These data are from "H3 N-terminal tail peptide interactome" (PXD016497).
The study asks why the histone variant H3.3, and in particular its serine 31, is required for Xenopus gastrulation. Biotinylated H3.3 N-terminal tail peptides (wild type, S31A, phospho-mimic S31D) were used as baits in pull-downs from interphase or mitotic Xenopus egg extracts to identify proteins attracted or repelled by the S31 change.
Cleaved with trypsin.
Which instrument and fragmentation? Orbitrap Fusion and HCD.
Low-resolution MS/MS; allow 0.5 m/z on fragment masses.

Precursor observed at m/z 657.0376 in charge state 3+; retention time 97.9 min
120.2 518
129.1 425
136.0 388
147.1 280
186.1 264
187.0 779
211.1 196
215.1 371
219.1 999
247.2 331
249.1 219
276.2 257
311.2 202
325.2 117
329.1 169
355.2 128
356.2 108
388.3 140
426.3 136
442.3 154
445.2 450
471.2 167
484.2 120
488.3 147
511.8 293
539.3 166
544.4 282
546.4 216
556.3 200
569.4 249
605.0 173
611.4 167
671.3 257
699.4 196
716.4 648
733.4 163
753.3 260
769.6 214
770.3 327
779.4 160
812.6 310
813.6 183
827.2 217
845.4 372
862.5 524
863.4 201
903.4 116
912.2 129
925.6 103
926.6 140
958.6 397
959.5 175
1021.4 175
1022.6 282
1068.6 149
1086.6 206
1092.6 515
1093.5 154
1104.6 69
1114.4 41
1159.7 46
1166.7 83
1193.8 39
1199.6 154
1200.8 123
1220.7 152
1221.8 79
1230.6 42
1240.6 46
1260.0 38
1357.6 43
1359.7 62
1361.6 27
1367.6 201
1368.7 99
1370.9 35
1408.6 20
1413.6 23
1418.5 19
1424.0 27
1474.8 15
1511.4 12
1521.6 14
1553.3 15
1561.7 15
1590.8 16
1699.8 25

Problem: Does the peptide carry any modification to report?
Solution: No reportable modification.

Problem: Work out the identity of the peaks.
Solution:
y1: 147.1
y4: 388.3
y5: 445.2
y6: 544.4
y8: 716.4
y9: 845.4
y10: 958.6
y11: 1086.6
y12: 1199.6
b2: 215.1
b7: 671.3
b8: 770.3
b9 2+: 442.3
b17 2+: 827.2
b18 2+: 862.5
b19 2+: 912.2
y1-H2O: 129.1
y8-NH3: 699.4
y19-H2O 2+: 925.6
b6-H2O: 539.3
b8-NH3: 753.3
a2: 187.0
y10-NH3 2+ or y10-H2O 2+: 471.2
y10 13C: 959.5
y12 13C: 1200.8

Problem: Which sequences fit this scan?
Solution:
1. TLDGGLNVIQLETAVGAAVK - secure, 99%

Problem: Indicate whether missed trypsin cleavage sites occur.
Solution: Missed cleavages: none.